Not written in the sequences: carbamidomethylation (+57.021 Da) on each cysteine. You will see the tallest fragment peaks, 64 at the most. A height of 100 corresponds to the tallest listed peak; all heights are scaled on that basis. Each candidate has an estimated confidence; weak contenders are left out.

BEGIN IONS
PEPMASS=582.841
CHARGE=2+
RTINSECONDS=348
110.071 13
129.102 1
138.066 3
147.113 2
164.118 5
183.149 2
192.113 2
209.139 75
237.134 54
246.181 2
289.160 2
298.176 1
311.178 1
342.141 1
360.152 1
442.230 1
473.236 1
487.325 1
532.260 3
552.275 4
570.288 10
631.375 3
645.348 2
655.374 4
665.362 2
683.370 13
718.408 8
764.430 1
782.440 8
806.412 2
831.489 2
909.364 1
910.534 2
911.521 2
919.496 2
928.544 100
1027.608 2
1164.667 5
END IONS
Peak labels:
147.11: y1
246.18: y2
487.33: y4
631.38: y6
718.41: y7
831.49: y8
928.54: y9
1027.61: y10
237.13: b2
806.41: b8
919.50: b9
129.10: y1-H2O
910.53: y9-H2O
911.52: y9-NH3
209.14: a2
1164.67: prec
298.18: internal PLS
360.15: internal SGSQ
442.23: internal PLSGS
570.29: internal PLSGSQ
110.07: immonium H
Match: HVPLSGSQIVK (almost certain, 99%)
Modified residues: none
Backbone bonds with an ion: 9 of 10
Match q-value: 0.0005
Order taken from the database: G6-S7

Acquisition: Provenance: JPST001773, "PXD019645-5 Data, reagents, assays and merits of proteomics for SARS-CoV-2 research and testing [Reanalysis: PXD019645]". Digestion enzyme: trypsin. Acquired on Orbitrap Fusion Lumos.